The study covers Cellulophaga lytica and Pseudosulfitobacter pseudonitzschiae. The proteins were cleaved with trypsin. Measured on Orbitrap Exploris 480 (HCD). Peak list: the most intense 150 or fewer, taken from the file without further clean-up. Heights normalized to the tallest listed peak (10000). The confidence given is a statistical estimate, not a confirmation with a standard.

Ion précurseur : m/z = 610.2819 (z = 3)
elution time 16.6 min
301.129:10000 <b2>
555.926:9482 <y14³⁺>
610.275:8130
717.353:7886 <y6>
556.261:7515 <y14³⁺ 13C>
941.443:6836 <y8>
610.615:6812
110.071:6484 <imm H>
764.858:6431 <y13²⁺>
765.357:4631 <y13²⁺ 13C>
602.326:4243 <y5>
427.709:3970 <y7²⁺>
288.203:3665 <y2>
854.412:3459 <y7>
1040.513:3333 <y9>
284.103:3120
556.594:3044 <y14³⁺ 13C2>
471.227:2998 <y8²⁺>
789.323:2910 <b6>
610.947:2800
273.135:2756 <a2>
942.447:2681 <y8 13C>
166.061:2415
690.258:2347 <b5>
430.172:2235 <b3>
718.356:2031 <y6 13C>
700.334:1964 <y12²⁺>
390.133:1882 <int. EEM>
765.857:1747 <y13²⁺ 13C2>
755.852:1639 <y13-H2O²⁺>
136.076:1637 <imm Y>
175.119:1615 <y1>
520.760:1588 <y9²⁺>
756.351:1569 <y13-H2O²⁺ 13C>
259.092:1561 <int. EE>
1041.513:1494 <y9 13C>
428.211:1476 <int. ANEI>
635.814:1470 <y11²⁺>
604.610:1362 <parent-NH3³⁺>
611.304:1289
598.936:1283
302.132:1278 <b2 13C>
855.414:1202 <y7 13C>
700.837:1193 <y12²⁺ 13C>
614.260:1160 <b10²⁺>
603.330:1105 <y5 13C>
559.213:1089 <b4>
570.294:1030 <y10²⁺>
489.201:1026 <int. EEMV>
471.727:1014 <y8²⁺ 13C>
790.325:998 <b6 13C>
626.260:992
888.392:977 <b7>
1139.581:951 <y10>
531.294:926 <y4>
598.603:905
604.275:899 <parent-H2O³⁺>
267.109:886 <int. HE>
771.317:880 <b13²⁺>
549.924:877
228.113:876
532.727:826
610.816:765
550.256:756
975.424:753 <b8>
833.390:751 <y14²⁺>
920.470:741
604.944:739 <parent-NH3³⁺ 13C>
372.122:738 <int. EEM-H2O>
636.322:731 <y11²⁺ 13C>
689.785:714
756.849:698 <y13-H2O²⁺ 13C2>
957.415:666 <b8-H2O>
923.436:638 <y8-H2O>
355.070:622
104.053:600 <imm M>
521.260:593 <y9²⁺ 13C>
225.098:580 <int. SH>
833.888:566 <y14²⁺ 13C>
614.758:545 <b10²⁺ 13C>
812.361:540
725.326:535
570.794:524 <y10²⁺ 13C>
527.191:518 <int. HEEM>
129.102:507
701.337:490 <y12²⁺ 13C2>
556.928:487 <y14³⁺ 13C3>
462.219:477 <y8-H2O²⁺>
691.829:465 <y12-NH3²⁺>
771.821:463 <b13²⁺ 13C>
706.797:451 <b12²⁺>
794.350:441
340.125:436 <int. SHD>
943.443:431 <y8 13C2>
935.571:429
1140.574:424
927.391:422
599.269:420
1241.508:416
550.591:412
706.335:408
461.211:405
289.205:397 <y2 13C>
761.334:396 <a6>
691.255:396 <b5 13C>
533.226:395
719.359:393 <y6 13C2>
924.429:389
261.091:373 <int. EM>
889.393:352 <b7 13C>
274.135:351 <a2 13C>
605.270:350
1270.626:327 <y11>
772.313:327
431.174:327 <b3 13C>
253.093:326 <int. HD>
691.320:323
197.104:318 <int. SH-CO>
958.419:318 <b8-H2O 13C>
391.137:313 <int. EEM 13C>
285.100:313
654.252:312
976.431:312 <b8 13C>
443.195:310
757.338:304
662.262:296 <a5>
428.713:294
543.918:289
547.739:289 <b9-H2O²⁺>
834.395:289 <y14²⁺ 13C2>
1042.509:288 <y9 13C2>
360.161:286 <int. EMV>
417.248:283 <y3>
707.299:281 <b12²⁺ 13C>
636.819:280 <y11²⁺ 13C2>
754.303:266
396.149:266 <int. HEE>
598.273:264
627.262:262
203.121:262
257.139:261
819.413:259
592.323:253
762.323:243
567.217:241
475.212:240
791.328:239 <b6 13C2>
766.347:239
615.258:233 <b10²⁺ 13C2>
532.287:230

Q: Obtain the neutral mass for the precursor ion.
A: 1827.824 Da [(m/z − 1.00728) × 3].

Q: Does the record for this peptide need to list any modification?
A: Negative.

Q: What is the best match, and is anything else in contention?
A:
#1 YHEEMVVSHDANEIR | 0.99